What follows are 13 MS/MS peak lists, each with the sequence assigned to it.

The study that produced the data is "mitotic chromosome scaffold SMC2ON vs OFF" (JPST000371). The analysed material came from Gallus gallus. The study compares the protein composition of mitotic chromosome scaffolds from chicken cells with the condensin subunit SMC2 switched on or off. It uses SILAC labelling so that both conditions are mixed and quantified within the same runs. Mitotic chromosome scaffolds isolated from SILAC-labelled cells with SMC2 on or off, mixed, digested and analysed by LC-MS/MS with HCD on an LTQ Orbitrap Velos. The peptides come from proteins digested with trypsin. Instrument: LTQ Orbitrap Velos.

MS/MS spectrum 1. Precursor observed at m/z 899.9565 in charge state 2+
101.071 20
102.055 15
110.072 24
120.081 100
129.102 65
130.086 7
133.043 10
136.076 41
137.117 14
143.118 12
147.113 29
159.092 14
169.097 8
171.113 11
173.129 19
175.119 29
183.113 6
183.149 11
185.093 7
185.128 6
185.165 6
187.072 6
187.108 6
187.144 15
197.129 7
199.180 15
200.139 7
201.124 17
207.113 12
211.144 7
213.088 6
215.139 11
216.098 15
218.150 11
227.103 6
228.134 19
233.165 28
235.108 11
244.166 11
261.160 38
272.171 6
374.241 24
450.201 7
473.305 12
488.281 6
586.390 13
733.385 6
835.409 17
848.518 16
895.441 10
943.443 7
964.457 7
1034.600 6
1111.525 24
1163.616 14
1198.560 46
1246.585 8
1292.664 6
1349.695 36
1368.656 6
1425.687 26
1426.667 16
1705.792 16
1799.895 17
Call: FSNTGEEWYVLVGVAK
Estimated probability: 0.99
Precursor error: +2.6 ppm; Intensity explained: 47%
Interpreted peaks:
102.055 → imm E
120.081 → imm F
129.102 → y1-18
130.086 → y1-17
136.076 → imm Y
147.113 → y1
159.092 → imm W
200.139 → y2-18
201.124 → y2-17
207.113 → a2
218.150 → y2
228.134 → int GVA
235.108 → b2
374.241 → y4
450.201 → b4
473.305 → y5
586.390 → y6
848.518 → y8
1034.600 → y9
1292.664 → y11
1349.695 → y12
1425.687 → b12

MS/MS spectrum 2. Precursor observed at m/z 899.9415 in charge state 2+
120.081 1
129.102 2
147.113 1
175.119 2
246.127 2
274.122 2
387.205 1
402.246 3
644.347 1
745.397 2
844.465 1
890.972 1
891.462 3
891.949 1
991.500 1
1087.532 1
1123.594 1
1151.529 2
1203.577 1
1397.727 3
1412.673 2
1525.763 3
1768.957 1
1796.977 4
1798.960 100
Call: C[+57.0215]LLC[+57.0215]EKEFISESGVK
Estimated probability: 0.90
Precursor error: +2.4 ppm; Intensity explained: 10%; From protein: Zinc finger protein 512 (ZNF512, A0A8V0Y7S3)
Interpreted peaks:
120.081 → imm F
129.102 → y1-18
147.113 → y1
246.127 → a2
274.122 → b2
387.205 → b3
1123.594 → y10
1412.673 → y12
1525.763 → y13

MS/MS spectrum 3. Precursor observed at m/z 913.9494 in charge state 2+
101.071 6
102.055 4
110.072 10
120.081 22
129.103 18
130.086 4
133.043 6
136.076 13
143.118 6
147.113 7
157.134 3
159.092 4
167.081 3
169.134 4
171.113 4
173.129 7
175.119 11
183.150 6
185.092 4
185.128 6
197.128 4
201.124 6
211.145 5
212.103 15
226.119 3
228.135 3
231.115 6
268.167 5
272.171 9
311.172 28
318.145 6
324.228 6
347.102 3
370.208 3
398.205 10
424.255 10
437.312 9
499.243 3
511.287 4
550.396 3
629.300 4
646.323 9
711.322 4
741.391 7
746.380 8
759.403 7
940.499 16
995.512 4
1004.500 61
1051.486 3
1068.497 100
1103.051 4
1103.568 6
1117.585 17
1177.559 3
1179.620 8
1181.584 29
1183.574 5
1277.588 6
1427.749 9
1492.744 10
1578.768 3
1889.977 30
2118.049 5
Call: FTSPNVLPM[+15.9949]INFM[+15.9949]QR
Estimated probability: 0.90
Precursor error: -0.7 ppm; Intensity explained: 55%
Interpreted peaks:
101.071 → imm Q
120.081 → imm F
175.119 → y1
231.115 → b2-18
311.172 → int PNV
318.145 → b3-18
398.205 → int SPNV
424.255 → int PNVL
629.300 → b6-17
646.323 → b6
711.322 → y5
741.391 → b7-18
746.380 → y12(2+)
759.403 → b7
1004.500 → y8-64
1051.486 → y8-17
1068.497 → y8
1117.585 → y9-64
1181.584 → y9
1427.749 → y12-64
1578.768 → y13

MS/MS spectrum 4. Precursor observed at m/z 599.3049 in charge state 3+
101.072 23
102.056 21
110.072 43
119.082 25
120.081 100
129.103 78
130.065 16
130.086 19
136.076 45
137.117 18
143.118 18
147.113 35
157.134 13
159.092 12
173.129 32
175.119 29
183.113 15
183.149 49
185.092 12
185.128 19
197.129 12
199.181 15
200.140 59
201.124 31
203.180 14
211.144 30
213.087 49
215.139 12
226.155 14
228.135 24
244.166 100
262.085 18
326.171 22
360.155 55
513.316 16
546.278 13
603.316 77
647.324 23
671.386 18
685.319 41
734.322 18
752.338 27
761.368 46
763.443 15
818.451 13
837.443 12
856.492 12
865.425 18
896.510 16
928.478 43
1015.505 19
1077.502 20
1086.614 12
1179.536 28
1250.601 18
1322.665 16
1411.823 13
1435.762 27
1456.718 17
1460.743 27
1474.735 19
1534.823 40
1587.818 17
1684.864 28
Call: TC[+57.0215]VLGIHPQC[+57.0215]LLC[+57.0215]PK
Estimated probability: 0.90
Precursor error: -0.8 ppm; Intensity explained: 24%; From protein: Jade family PHD finger 3 (JADE3, A0A8V0XGU2)
Interpreted peaks:
101.072 → imm Q
110.072 → imm H
129.103 → y1-18
130.086 → y1-17
147.113 → y1
226.155 → y2-18
244.166 → y2
262.085 → b2
1015.505 → y8
1322.665 → y11
1435.762 → y12
1534.823 → y13

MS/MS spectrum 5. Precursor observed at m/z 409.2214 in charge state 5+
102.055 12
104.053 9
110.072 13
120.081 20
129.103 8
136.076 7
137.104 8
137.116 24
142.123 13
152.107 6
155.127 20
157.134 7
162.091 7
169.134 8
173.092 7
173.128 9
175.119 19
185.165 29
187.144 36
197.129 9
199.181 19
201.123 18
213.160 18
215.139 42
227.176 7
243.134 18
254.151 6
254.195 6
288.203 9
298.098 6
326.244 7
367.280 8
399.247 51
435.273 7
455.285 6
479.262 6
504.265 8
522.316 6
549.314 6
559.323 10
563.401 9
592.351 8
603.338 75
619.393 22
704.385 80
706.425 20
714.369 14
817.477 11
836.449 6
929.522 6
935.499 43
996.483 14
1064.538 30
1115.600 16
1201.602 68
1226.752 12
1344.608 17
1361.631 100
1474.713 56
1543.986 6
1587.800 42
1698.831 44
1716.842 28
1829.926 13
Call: VLLELLC[+57.0215]HEPC[+57.0215]RPLHR
Estimated probability: 0.99
Precursor error: -0.4 ppm; Intensity explained: 51%
Interpreted peaks:
102.055 → imm E
110.072 → imm H
175.119 → y1
185.165 → a2
199.181 → int LL-28
213.160 → b2
215.139 → int LE-28
227.176 → int LL
243.134 → int LE
298.098 → int C[+57.0215]H
326.244 → b3
455.285 → b4
522.316 → y4
935.499 → y7
1064.538 → y8
1201.602 → y9
1344.608 → y10-17
1361.631 → y10
1474.713 → y11
1587.800 → y12
1698.831 → y13-18
1716.842 → y13
1829.926 → y14

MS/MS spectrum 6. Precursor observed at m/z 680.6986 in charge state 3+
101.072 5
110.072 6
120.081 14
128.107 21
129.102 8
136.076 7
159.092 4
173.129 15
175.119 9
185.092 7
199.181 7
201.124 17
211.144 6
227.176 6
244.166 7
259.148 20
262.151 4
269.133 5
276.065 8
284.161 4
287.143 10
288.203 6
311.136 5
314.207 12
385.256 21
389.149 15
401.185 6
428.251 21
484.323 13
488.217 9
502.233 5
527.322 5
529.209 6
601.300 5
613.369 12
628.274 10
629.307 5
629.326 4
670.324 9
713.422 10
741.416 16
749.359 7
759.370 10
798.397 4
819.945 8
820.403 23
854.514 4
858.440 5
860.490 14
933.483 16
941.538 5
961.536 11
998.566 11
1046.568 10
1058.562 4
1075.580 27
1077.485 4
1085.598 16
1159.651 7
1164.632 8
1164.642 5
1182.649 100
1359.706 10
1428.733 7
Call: C[+57.0215]DIVLSAVPSGSLQEVPLR
Estimated probability: 0.99
Precursor error: +0.9 ppm; Intensity explained: 48%; From protein: UTP20 small subunit processome component (UTP20, A0A8V0YC22)
Interpreted peaks:
101.072 → imm Q
173.129 → int LS-28
175.119 → y1
185.092 → int PS
201.124 → int LS
211.144 → int PL
276.065 → b2
284.161 → int VPS
288.203 → y2
385.256 → y3
389.149 → b3
484.323 → y4
488.217 → b4
601.300 → b5
613.369 → y5
670.324 → b6-18
741.416 → y6
759.370 → b7
854.514 → y7
858.440 → b8
941.538 → y8
998.566 → y9
1085.598 → y10
1164.632 → y11-18
1182.649 → y11

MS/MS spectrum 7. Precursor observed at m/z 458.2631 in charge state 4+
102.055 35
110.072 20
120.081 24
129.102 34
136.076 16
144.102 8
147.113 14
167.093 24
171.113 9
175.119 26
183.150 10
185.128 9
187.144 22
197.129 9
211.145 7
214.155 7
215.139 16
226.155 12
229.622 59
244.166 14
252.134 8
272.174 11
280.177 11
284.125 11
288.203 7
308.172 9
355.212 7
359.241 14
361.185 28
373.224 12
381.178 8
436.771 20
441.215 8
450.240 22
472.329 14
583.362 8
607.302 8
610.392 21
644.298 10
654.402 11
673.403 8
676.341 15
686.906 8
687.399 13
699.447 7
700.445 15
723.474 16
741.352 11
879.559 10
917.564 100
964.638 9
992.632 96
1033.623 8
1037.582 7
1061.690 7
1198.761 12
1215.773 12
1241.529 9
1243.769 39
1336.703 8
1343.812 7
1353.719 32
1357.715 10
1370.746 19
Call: KPFPLAKPLPPGEPGER
Estimated probability: 0.99
Precursor error: +1.8 ppm; Intensity explained: 40%
Interpreted peaks:
102.055 → imm E
120.081 → imm F
175.119 → y1
226.155 → b2
229.622 → y4(2+)
252.134 → int PPG
284.125 → int PGE
355.212 → b3-18
361.185 → y3
373.224 → b3
381.178 → int PPGE
441.215 → y4-17
583.362 → b5
644.298 → y6
654.402 → b6
686.906 → b13(2+)
741.352 → y7
879.559 → b8
964.638 → a9
992.632 → b9
1243.769 → b12

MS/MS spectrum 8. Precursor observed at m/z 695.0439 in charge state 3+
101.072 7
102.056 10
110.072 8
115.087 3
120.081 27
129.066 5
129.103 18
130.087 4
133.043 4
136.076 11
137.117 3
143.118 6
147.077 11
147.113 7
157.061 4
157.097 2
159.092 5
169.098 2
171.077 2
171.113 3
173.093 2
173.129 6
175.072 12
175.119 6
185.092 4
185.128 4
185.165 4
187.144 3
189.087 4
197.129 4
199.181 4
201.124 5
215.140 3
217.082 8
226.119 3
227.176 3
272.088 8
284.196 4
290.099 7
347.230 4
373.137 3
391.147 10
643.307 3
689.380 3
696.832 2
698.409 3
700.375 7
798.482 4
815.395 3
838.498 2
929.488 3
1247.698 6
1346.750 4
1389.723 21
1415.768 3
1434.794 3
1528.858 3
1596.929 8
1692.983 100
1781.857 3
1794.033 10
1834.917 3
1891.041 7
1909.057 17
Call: SSDTPSIFDIARPLHVSLK
Estimated probability: 0.90
Precursor error: -0.5 ppm; Intensity explained: 63%
Interpreted peaks:
110.072 → imm H
120.081 → imm F
129.103 → y1-18
130.087 → y1-17
147.077 → a2
147.113 → y1
157.061 → b2-18
157.097 → int PS-28
173.129 → int SI-28
175.072 → b2
185.092 → int PS
185.128 → int IA
189.087 → int DT-28
201.124 → int SI
215.140 → y4-17(2+)
217.082 → int DT
272.088 → b3-18
290.099 → b3
347.230 → y3
373.137 → b4-18
391.147 → b4
698.409 → y12(2+)
1692.983 → y15
1794.033 → y16
1891.041 → y17-18
1909.057 → y17

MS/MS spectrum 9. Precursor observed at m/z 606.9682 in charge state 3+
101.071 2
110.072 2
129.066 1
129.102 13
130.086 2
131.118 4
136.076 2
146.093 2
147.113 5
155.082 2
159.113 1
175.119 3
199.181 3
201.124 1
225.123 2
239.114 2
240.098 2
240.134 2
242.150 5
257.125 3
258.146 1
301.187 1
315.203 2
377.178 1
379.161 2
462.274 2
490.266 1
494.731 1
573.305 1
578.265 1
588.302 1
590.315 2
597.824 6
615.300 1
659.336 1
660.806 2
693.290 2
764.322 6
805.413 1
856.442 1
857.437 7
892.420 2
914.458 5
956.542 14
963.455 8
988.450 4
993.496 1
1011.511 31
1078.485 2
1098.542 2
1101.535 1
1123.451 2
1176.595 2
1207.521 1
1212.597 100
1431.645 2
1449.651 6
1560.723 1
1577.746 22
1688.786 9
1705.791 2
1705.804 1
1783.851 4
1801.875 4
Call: LQKELEDAKADC[+57.0215]AAEK
Estimated probability: 0.99
Precursor error: -0.1 ppm; Intensity explained: 29%
Interpreted peaks:
101.071 → imm Q
129.102 → y1-18
130.086 → y1-17
147.113 → y1
225.123 → b2-17
242.150 → b2
258.146 → y2-18
578.265 → y5
660.806 → y12(2+)
693.290 → y6
764.322 → y7
856.442 → b7
892.420 → y8
963.455 → y9
1078.485 → y10
1207.521 → y11
1431.645 → y13-18
1449.651 → y13
1560.723 → y14-17
1577.746 → y14
1688.786 → y15-17
1705.804 → y15

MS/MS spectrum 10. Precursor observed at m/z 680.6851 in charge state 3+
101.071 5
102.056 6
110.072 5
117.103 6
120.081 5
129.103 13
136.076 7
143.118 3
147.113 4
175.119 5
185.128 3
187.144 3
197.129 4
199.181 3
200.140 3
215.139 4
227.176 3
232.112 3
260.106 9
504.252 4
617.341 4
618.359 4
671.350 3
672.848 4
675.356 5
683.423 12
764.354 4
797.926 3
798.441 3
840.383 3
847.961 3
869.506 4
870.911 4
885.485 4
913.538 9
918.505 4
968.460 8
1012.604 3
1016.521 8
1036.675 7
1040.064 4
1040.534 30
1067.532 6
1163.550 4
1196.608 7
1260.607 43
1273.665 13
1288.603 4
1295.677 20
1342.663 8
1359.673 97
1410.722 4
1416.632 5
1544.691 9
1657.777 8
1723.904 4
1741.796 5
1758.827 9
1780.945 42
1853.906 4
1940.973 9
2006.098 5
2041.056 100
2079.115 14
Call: VC[+57.0215]SVAIHPSESTVLVAAGDK
Estimated probability: 0.90
Precursor error: -1.1 ppm; Intensity explained: 17%; From protein: WD repeat-containing protein 76 (WDR76, A0A8V0YP32)
Interpreted peaks:
102.056 → imm E
110.072 → imm H
129.103 → y1-18
147.113 → y1
232.112 → a2
260.106 → b2
797.926 → y16(2+)
1273.665 → y13
1410.722 → y14
1780.945 → y18
1940.973 → y19

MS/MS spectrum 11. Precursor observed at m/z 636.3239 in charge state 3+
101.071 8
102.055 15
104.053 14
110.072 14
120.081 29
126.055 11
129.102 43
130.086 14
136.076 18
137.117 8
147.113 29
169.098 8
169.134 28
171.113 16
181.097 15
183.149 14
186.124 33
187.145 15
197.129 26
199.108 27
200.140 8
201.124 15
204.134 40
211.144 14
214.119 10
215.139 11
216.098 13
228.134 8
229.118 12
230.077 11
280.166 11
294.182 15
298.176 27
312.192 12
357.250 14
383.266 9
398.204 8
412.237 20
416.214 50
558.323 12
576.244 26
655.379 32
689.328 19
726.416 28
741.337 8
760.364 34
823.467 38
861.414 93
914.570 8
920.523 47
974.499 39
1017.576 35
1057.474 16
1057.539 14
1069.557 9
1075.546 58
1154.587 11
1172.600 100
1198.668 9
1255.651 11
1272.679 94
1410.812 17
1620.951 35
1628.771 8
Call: TNLDESVMPPPPPQTGVK
Estimated probability: 0.85
Precursor error: -0.4 ppm; Intensity explained: 21%
Interpreted peaks:
101.071 → imm Q
102.055 → imm E
104.053 → imm M
129.102 → y1-18
130.086 → y1-17
147.113 → y1
216.098 → b2
412.237 → y8(2+)
726.416 → y7
741.337 → b7-18
823.467 → y8
920.523 → y9
1017.576 → y10

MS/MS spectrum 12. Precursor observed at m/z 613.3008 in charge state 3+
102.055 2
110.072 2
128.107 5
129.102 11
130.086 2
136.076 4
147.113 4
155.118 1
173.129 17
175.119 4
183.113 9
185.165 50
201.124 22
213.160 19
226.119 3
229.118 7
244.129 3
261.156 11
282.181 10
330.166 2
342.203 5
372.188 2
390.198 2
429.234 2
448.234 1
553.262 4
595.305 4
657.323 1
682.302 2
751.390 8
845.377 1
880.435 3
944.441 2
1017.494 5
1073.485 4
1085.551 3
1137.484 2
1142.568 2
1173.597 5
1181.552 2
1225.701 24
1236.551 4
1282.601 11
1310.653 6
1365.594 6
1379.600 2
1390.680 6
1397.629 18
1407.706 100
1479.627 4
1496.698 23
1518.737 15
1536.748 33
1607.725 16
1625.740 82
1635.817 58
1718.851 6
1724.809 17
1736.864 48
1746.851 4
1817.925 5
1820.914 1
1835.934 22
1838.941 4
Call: LVEVDTSRQQEYENK
Estimated probability: 0.99
Precursor error: -2.6 ppm; Intensity explained: 38%; From protein: Lamin-B2 (LMNB2, P14732)
Interpreted peaks:
102.055 → imm E
129.102 → y1-18
130.086 → y1-17
136.076 → imm Y
147.113 → y1
185.165 → a2
213.160 → b2
244.129 → y2-17
261.156 → y2
342.203 → b3
372.188 → y3-18
390.198 → y3
553.262 → y4
682.302 → y5
1181.552 → y9
1282.601 → y10
1397.629 → y11
1496.698 → y12
1607.725 → y13-18
1625.740 → y13
1724.809 → y14

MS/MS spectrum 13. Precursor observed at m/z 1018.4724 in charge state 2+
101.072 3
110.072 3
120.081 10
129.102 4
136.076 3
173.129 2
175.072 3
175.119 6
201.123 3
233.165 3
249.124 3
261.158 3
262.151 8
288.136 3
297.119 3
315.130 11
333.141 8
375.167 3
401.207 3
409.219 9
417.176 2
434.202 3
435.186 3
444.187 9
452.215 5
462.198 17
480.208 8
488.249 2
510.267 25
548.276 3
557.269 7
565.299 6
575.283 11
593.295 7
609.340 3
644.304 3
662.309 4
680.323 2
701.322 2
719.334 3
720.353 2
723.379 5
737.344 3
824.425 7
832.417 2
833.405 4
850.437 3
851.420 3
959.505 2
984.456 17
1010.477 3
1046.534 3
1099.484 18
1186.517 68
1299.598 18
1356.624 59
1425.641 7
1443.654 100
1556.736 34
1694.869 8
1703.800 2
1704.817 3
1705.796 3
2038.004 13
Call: SSGTFLSGLSDC[+57.0215]TNVTFSR
Estimated probability: 0.99
Precursor error: -0.7 ppm; Intensity explained: 83%; From protein: RRP12-like protein (RRP12, Q5ZKD5)
Interpreted peaks:
120.081 → imm F
173.129 → int LS-28
175.072 → b2
175.119 → y1
201.123 → int LS
233.165 → int FL-28
249.124 → int TF
261.158 → int FL
262.151 → y2
315.130 → b4-18
333.141 → b4
409.219 → y3
452.215 → a5
462.198 → b5-18
480.208 → b5
510.267 → y4
565.299 → a6
575.283 → b6-18
593.295 → b6
609.340 → y5
662.309 → b7-18
680.323 → b7
719.334 → b8-18
723.379 → y6
737.344 → b8
824.425 → y7
832.417 → b9-18
850.437 → b9
984.456 → y8
1099.484 → y9
1186.517 → y10
1299.598 → y11
1356.624 → y12
1425.641 → y13-18
1443.654 → y13
1556.736 → y14
1703.800 → y15
1704.817 → y15 isotope